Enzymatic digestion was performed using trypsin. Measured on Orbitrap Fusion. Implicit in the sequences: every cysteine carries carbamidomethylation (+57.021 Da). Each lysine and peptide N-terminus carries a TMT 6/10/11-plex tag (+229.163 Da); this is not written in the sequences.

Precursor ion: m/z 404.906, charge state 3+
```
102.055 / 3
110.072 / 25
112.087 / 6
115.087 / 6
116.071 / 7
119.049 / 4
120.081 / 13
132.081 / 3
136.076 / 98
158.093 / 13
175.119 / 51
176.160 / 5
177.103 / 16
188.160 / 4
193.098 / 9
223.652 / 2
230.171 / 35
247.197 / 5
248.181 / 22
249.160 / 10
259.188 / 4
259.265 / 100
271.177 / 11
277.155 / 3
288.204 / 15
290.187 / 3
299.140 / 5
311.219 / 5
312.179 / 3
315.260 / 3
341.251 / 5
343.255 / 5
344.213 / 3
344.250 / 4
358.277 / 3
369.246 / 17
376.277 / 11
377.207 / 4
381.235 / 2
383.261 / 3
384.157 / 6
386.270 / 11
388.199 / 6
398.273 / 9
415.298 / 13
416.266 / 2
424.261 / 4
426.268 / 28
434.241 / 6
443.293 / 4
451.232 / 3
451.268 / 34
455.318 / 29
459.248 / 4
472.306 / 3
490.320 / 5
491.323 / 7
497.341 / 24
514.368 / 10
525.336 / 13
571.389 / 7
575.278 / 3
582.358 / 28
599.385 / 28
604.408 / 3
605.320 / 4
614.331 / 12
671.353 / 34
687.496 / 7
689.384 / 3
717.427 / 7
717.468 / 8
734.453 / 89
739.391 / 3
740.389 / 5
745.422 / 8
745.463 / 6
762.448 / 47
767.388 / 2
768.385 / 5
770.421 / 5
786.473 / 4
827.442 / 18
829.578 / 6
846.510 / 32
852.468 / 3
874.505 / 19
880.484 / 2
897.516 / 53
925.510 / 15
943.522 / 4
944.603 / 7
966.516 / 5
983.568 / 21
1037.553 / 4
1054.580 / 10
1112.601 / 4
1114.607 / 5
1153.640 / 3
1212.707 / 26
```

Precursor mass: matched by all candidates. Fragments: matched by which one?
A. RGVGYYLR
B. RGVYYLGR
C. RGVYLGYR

The answer is A.

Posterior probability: 99%
Fragment annotation: imm(R-NH3) = 112.087 | imm(Y) = 136.076 | y1-NH3 = 158.093 | y1 = 175.119 | intact tag = 230.171 | y2-NH3 = 271.177 | y2 = 288.204 | a1 = 358.277 | GYY internal = 384.157 | b1 = 386.270 | a2 = 415.298 | b2-NH3 = 426.268 | y3-NH3 = 434.241 | b2 = 443.293 | y3 = 451.268 | a3 = 514.368 | b3-NH3 = 525.336 | a4 = 571.389 | b4-NH3 = 582.358 | b4 = 599.385 | y4 = 614.331 | y5 = 671.353 | a5 = 734.453 | b5-NH3 = 745.422 | b5 = 762.448 | y6 = 770.421 | y7 = 827.442 | a6 = 897.516 | b6 = 925.510 | precursor = 1212.707